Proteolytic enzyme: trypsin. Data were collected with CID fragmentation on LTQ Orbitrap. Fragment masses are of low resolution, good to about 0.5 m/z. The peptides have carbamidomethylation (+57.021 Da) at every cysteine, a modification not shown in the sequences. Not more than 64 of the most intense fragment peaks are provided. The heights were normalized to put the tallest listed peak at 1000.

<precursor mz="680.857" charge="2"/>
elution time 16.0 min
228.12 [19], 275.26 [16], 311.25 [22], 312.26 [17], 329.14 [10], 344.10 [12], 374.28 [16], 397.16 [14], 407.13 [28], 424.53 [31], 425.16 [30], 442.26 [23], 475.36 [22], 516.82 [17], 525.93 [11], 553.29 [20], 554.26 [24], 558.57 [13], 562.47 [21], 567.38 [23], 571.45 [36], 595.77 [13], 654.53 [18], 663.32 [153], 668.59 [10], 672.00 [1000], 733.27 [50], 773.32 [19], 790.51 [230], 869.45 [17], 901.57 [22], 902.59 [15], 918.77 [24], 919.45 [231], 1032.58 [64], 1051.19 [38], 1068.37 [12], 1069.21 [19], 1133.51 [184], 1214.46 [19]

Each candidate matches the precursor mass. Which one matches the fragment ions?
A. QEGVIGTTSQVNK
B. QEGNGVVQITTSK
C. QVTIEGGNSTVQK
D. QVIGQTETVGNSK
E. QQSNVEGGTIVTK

QVTIEGGNSTVQK, choice C. Match counts for b and y ions: 1 for A, 1 for B, 16 for C, 5 for D and 4 for E.

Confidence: 99%
Peak labels: 311.25 is b3-H2O, 374.28 is y3, 425.16 is b4-NH3, 442.26 is b4, 475.36 is y4, 554.26 is b5-NH3, 562.47 is y5, 567.38 is y11++, 571.45 is b5, 672.00 is p-H2O++, 733.27 is y7, 790.51 is y8, 901.57 is y9-H2O, 902.59 is y9-H2O isotope, 919.45 is y9, 1032.58 is y10, 1133.51 is y11